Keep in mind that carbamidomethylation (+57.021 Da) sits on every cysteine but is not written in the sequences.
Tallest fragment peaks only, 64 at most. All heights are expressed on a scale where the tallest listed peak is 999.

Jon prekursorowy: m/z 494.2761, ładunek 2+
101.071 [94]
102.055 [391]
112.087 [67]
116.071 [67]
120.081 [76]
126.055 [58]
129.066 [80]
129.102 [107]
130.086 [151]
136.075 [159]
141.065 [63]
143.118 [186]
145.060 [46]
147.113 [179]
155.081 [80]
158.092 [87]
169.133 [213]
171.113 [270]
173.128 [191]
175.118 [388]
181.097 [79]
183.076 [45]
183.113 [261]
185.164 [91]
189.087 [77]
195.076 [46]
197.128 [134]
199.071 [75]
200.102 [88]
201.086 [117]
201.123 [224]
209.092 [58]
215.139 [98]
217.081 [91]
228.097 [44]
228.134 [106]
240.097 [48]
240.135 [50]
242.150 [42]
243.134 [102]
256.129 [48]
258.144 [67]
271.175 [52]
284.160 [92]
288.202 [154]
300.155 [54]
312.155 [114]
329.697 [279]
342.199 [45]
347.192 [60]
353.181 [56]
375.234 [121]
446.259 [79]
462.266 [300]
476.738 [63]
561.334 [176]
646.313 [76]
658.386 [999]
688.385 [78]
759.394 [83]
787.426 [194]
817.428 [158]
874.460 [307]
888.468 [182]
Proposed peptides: {"ISEPVSSIR": 0.99}
PTMs: none
Chemical formula: C42H74N12O15
Monoisotopic mass: 986.5397 Da
Mass error: -2.0 ppm
Share of listed intensity explained: 58%
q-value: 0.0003
Stretches of unproven order: none
Explained peaks:
y6	658.386
Imm-E	102.055
y1	175.118
y8	874.460
y4	462.266
y6^2	329.697
b2-H2O	183.113
b2	201.123
int PV-CO	169.133
y7	787.426
a2	173.128
y5	561.334
y2	288.202
int PV	197.128
y3	375.234
b3-H2O	312.155
int PVS	284.160
int SE	217.081
y1-NH3	158.092
int SE-CO	189.087
int SE-H2O	199.071
Imm-R-NH3	112.087
y2-NH3	271.175

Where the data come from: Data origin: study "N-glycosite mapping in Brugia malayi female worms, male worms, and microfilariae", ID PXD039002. The sample derives from Brugia malayi. The sample: material: whole worms; time: adult male; treatment: PNGase F deglycosylation in 18O water; extract: total tryptic peptides (no enrichment). Protein cleavage by trypsin. Data acquired on Q Exactive.